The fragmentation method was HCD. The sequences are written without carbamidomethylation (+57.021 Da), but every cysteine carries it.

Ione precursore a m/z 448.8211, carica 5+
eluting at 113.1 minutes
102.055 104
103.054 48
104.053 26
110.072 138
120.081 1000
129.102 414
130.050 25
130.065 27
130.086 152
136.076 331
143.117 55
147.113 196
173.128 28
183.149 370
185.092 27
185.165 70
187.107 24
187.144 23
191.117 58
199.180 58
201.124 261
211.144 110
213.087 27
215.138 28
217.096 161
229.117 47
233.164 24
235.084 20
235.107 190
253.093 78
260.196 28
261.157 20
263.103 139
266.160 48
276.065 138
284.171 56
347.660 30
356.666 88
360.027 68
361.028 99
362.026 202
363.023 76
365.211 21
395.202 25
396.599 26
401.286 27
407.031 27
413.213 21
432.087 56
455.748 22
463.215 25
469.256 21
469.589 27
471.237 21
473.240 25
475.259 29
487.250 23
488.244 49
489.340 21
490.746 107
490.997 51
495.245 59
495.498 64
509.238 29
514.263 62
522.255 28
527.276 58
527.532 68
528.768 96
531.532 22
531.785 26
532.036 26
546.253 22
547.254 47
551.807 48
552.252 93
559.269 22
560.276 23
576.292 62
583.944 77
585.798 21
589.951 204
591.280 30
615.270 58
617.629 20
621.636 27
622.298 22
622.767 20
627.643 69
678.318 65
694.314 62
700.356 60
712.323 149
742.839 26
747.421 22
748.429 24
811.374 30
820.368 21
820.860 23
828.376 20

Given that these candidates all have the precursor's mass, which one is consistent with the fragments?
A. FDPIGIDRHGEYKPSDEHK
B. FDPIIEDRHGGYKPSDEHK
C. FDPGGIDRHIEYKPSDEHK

The peptide is FDPIIEDRHGGYKPSDEHK (B). The counts of b and y ions that match are 10 for A, 13 for B and 8 for C.

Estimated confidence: high, 99%
Peak annotations: 102.055 imm(E), 110.072 imm(H), 120.081 imm(F), 129.102 y1-H2O+, 130.086 y1-NH3+, 136.076 imm(Y), 147.113 y1+, 183.149 int. PI-CO, 185.092 int. PS, 211.144 int. PI, 213.087 int. DP, 235.107 a2+, 263.103 b2+, 266.160 y2-H2O+, 284.171 y2+, 347.660 y6-H2O++, 356.666 y6++, 395.202 y3-H2O+, 413.213 y3+, 473.240 b4+, 509.238 y13+++, 514.263 int. IEDR, 552.252 y14+++, 559.269 y10++, 589.951 y15+++, 615.270 y5+, 627.643 y16+++, 694.314 y6-H2O+, 712.323 y6+